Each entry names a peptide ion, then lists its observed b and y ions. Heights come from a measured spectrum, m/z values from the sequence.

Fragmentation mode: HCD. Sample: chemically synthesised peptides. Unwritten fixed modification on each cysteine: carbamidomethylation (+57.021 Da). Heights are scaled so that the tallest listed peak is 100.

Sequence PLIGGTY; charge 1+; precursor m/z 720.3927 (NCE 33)
<pre>
(182.081,7%) y1
(211.144,100%) b2
(283.129,8%) y2
(324.228,22%) b3
(340.150,3%) y3
(381.250,11%) b4
(397.172,4%) y4
(438.271,5%) b5
(510.256,17%) y5
(539.319,9%) b6
(623.340,3%) y6
</pre>

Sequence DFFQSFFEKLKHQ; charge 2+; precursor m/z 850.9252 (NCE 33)
<pre>
(147.076,42%) y1
(263.103,96%) b2
(284.135,100%) y2
(410.171,33%) b3
(412.230,31%) y3
(525.314,14%) y4
(538.230,9%) b4
(538.798,5%) y8++
(582.314,12%) y9++
(625.262,11%) b5
(646.343,9%) y10++
(653.409,20%) y5
(719.878,30%) y11++
(772.330,5%) b6
(777.891,8%) b12++
(782.452,17%) y6
(919.398,4%) b7
(929.520,37%) y7
(1076.589,22%) y8
(1163.621,40%) y9
(1289.620,8%) b10
(1291.679,8%) y10
(1417.715,7%) b11
</pre>

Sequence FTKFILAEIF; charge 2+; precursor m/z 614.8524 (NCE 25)
<pre>
(166.086,50%) y1
(249.123,5%) b2
(279.170,40%) y2
(377.218,3%) b3
(408.213,3%) y3
(411.250,5%) b7++
(475.771,30%) b8++
(479.250,2%) y4
(524.287,3%) b4
(532.313,5%) b9++
(592.334,2%) y5
(637.371,10%) b5
(750.455,13%) b6
(821.492,12%) b7
(950.535,100%) b8
(980.582,3%) y8
(1063.619,18%) b9
(1081.629,1%) y9
</pre>

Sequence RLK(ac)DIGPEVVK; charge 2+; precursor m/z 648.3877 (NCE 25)
<pre>
(147.113,58%) y1
(246.181,60%) y2
(345.250,24%) y3
(411.745,3%) b7++
(440.298,3%) b3
(476.267,55%) b8++
(525.801,75%) b9++
(555.325,92%) b4
(571.345,11%) y5
(575.335,20%) b10++
(628.366,10%) y6
(668.409,23%) b5
(725.430,29%) b6
(741.451,79%) y7
(951.526,95%) b8
(1050.594,100%) b9
(1139.667,3%) y10
(1149.663,83%) b10
</pre>